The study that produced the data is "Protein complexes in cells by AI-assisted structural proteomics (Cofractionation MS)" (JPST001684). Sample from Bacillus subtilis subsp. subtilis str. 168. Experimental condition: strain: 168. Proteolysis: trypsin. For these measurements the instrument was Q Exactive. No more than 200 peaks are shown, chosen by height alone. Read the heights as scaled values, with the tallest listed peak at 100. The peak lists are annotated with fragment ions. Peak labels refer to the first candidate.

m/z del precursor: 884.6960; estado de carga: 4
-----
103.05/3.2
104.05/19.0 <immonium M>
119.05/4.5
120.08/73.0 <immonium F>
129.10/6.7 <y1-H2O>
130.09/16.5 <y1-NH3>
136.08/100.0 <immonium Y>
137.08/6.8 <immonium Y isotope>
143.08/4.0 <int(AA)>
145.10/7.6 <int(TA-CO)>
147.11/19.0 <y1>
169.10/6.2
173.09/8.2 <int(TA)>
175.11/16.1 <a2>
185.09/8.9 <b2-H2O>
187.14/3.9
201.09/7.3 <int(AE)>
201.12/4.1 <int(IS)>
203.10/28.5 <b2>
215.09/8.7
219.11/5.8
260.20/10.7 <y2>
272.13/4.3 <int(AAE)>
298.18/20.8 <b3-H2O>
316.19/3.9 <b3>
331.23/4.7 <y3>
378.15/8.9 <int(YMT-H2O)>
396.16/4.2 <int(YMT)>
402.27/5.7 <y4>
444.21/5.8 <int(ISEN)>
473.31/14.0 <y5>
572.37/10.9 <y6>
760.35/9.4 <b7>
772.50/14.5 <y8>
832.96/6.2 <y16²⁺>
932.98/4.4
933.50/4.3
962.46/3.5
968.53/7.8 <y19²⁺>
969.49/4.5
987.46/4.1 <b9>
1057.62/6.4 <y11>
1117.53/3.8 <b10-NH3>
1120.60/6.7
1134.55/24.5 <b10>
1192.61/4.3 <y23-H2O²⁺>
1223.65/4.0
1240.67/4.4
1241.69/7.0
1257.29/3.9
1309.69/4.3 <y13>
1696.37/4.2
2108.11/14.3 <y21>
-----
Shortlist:
- TTISENNLNFYMTAAAELLEDHDAVTVVAAAIK - high
Mods: none; Chemical formula: C155H247N39O53S; Precursor error: -0.1 ppm; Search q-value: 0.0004; Protein: DEAD-box ATP-dependent RNA helicase CshA (cshA, P96614); Location: 389-421; Protein's organism: Bacillus subtilis; Neutral mass: 3534.755 Da